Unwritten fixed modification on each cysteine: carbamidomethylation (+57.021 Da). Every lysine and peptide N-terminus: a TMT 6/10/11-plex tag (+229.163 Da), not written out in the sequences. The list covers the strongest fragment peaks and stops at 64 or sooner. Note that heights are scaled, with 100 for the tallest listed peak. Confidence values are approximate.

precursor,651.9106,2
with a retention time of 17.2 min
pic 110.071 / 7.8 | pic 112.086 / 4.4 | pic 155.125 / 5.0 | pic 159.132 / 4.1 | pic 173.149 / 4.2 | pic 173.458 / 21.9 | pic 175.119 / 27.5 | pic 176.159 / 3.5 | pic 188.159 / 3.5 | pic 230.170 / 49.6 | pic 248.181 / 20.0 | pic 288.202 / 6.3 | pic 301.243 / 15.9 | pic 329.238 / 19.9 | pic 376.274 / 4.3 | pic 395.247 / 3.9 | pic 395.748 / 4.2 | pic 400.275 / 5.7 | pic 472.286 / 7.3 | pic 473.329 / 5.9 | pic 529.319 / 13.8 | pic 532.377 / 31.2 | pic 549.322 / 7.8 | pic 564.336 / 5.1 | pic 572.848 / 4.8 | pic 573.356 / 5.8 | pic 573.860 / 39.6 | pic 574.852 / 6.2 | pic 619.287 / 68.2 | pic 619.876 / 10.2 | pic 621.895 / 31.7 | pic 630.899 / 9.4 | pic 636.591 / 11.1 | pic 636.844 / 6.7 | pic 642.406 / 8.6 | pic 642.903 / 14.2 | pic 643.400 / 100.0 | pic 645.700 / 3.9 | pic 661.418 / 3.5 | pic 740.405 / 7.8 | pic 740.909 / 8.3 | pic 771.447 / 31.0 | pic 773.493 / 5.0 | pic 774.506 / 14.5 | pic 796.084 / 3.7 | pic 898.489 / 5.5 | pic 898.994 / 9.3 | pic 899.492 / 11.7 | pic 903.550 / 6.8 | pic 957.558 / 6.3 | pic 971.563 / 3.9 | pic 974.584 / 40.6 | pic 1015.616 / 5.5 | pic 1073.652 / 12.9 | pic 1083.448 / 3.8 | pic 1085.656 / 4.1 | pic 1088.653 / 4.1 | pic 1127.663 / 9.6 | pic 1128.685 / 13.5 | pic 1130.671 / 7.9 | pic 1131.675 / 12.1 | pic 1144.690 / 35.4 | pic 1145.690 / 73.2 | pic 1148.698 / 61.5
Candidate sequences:
1. VAELEKR, probability 0.99
Mods: only the fixed ones | Calculated mass: 1301.8073 Da | Error: -0.5 ppm | Source protein: Dynactin subunit 2 (DCTN2, Q13561) | Protein positions: 224-230 | Taxon: Homo sapiens | Stretches of unproven order: none
Peak labels: Imm-R-NH3 at 112.086; y1+ at 175.119; tag ion at 230.170; a1+ at 301.243; b1+ at 329.238; b2+ at 400.275; b3+ at 529.319; y2+ at 532.377; b4+ at 642.406; prec-H2O++ at 642.903; prec-NH3++ at 643.400; y3+ at 661.418; b5+ at 771.447; y4+ at 774.506; y5+ at 903.550; y6-NH3+ at 957.558; y6+ at 974.584

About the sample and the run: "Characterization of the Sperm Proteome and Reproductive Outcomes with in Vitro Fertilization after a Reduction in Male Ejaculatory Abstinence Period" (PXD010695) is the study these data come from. Sample from Homo sapiens. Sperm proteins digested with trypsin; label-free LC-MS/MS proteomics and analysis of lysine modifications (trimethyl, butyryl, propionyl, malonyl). Conditions of this sample: material: sperm from semen; clinical group: normal. Digest: trypsin. Setup: Orbitrap Fusion, HCD.